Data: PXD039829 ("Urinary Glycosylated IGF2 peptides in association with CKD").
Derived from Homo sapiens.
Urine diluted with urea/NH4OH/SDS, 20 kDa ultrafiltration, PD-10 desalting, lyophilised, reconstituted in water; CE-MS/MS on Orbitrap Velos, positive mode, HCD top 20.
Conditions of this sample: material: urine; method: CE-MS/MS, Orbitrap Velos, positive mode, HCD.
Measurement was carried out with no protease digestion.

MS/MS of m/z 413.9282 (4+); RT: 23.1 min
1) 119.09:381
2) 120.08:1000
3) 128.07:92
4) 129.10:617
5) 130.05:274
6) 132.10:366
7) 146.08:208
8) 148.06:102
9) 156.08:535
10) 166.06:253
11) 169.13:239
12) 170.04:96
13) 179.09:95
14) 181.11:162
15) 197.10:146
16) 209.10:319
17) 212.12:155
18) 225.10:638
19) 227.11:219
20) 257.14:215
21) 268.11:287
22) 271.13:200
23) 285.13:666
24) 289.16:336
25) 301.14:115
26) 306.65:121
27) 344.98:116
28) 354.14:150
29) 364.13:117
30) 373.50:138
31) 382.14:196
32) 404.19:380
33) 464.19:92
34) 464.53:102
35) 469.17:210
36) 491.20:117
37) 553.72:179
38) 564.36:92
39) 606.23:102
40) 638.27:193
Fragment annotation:
m/z 120.08: immonium F
m/z 132.10: y1
m/z 257.14: a2
m/z 285.13: b2
m/z 354.14: internal-SHE
m/z 364.13: internal-HED-H2O
m/z 382.14: internal-HED
m/z 464.19: b11³⁺
m/z 464.53: b11³⁺ isotope
m/z 469.17: internal-SHED
m/z 638.27: b5
Sequences that fit: {"FHSHEFHSHEDML": "90%"}
PTMs: none
Chemical formula: C73H97N21O22S
Theoretical neutral mass: 1651.6838 Da
Precursor mass error: -0.0 ppm
Intensity explained: 33%
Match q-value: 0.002
Source protein: Osteopontin (SPP1, P10451)
Position in protein: 273-285
Measured neutral mass: 1651.684 Da
Order taken from the database: F1-H2, S3-E5, F6-D11